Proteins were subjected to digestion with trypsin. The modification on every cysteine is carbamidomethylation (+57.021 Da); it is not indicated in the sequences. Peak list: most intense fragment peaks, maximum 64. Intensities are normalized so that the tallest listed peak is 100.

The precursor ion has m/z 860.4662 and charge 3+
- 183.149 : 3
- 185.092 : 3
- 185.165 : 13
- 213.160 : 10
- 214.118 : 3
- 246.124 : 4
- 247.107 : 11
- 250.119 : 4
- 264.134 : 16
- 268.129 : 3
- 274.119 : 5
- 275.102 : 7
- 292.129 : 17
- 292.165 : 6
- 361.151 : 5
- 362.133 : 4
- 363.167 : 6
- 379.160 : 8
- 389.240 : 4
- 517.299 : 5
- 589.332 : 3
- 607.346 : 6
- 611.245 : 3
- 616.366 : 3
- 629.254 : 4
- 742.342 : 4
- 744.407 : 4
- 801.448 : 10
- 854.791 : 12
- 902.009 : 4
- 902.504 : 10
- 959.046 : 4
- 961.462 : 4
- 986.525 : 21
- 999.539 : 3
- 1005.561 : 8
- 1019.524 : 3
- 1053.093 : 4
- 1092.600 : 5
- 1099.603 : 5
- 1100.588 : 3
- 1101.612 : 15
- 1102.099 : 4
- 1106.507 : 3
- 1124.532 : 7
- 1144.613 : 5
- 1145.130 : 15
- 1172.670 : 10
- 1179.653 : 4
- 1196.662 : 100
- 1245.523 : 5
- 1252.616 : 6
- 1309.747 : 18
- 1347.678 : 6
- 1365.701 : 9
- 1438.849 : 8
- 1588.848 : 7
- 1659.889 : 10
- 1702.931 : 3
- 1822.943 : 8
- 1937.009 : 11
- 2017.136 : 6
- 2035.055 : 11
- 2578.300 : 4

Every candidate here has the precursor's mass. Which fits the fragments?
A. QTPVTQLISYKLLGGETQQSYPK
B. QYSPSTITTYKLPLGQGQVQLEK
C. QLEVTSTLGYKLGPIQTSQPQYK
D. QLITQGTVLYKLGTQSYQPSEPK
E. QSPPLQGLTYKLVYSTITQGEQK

Answer: B

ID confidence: 99%
Ion assignments: y11 1196.662, y9 986.525, y12 1309.747, b2 292.129, a2 264.134, precursor-NH3 3+ 854.791, y7 801.448, b12-H2O 1365.701, b3 379.160, b2-NH3 275.102, b10-H2O 1124.532, y18 2017.136, b11-H2O 1252.616, internal-YK 292.165, y10 1099.603, y21 2+ 1144.613, y20-NH3 2+ 1092.600, y4 517.299, b2-H2O 274.119, b3-H2O 361.151, b9-H2O 961.462, b3-NH3 362.133, y3 389.240, y16 2+ 902.009, y5 616.366, internal-SP 185.092